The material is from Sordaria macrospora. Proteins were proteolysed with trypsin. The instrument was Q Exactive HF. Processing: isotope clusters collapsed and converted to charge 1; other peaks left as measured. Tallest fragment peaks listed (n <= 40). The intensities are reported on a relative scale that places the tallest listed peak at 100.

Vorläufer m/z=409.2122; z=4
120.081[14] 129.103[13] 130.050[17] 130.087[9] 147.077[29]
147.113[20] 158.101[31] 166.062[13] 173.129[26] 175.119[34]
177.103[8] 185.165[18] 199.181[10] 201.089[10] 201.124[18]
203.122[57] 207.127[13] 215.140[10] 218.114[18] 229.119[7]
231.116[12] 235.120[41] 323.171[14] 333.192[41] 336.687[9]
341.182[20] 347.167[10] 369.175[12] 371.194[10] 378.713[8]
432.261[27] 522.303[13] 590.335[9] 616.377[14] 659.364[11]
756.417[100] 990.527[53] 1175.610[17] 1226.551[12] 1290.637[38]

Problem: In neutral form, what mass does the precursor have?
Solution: Computed: 1632.820 Da. Method: (m/z − 1.00728) × 4.

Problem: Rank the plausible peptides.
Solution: MVIDGQPHPHSFLR, 99%

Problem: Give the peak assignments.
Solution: imm F at 120.08 | y1 at 175.12 | internal ID-CO at 201.12 | a2 at 203.12 | internal PH-CO at 207.13 | internal ID at 229.12 | b2 at 231.12 | internal PH at 235.12 | y6++ at 378.71 | y4 at 522.30 | y5 at 659.36 | y6 at 756.42 | y8 at 990.53 | y10 at 1175.61 | y11 at 1290.64